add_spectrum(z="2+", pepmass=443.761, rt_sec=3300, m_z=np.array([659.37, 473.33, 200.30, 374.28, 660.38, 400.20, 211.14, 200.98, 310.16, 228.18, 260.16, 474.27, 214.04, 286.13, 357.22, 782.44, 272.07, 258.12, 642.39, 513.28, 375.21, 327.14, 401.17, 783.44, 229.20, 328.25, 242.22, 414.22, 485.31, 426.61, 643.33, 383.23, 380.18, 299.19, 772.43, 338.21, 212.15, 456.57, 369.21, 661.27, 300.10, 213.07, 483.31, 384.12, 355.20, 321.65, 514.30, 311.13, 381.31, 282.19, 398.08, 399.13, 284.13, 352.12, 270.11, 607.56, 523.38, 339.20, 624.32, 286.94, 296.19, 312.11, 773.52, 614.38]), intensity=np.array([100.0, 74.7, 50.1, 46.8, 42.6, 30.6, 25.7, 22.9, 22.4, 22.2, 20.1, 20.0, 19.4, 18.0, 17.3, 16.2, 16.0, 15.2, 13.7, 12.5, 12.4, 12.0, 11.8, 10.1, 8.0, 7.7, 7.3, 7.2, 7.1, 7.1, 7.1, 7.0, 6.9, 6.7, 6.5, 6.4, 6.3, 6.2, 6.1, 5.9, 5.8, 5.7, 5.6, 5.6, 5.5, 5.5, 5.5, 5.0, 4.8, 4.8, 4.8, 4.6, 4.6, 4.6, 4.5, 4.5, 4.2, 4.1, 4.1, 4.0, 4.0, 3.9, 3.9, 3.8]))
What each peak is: 260.16 (y2) | 374.28 (y3) | 473.33 (y4) | 659.37 (y5) | 772.43 (y6) | 228.18 (b2) | 414.22 (b3) | 513.28 (b4) | 242.22 (y2-H2O) | 357.22 (y3-NH3) | 642.39 (y5-NH3) | 211.14 (b2-NH3) | 200.30 (a2) | 485.31 (a4) | 375.21 (y3 iso1) | 474.27 (y4 iso1) | 514.30 (b4 iso1) | 643.33 (y5-NH3 iso1) | 660.38 (y5 iso1) | 773.52 (y6 iso1)
Ranked matches:
1) NLWVNLK (confidence 0.99)
Elemental formula: C42H67N11O10
Matched intensity: 57%
Bonds covered: 5 of 6
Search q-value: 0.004
Termini: one end was not made by the enzyme
Residues the ladder does not order: L6-K7

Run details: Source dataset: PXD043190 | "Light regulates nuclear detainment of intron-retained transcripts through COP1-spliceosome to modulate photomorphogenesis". Source species: Arabidopsis thaliana. The sample: genotype: DCS6 overexpression (YFP tag); treatment: immunoprecipitation bait DCS6 (YFP tag). Proteins were digested with trypsin. Mass spectrometer: Orbitrap Fusion. Fragmentation method: HCD. The fragment scans are low resolution (about ±0.5 m/z).